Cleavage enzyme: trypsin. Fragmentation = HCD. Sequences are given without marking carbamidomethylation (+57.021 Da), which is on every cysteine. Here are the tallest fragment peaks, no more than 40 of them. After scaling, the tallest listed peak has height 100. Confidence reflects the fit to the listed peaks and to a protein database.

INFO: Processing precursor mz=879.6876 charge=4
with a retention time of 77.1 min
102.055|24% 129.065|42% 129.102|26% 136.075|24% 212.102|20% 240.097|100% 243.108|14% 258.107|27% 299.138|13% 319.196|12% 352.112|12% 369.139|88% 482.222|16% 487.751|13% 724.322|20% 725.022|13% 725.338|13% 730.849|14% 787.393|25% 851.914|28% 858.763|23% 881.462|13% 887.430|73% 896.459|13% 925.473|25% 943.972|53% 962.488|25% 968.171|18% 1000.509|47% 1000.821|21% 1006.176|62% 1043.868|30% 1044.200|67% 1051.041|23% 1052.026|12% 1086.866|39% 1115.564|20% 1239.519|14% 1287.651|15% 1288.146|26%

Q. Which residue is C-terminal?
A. Lysine, i.e. K.

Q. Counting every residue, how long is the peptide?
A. The peptide is 30 residues long.

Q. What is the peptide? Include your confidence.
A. EQELNQSISEKETLIAEIEELDRQNQEATK [99%]

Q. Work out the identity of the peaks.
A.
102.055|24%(a1) 129.065|42%(?) 129.102|26%(y1-H2O) 136.075|24%(?) 212.102|20%(?) 240.097|100%(b2-H2O) 243.108|14%(internal NQ) 258.107|27%(b2) 299.138|13%(?) 319.196|12%(y3) 352.112|12%(?) 369.139|88%(b3-H2O) 482.222|16%(b4-H2O) 487.751|13%(y8++) 724.322|20%(b6-H2O) 725.022|13%(?) 725.338|13%(?) 730.849|14%(y12++) 787.393|25%(y13++) 851.914|28%(y14++) 858.763|23%(y22+++) 881.462|13%(?) 887.430|73%(y15++) 896.459|13%(y23+++) 925.473|25%(y24+++) 943.972|53%(y16++) 962.488|25%(?) 968.171|18%(?) 1000.509|47%(y17++) 1000.821|21%(?) 1006.176|62%(y26+++) 1043.868|30%(y27+++) 1044.200|67%(y27+++ M+1) 1051.041|23%(y18++) 1052.026|12%(?) 1086.866|39%(y28+++) 1115.564|20%(y19++) 1239.519|14%(?) 1287.651|15%(y22++) 1288.146|26%(y22++ M+1)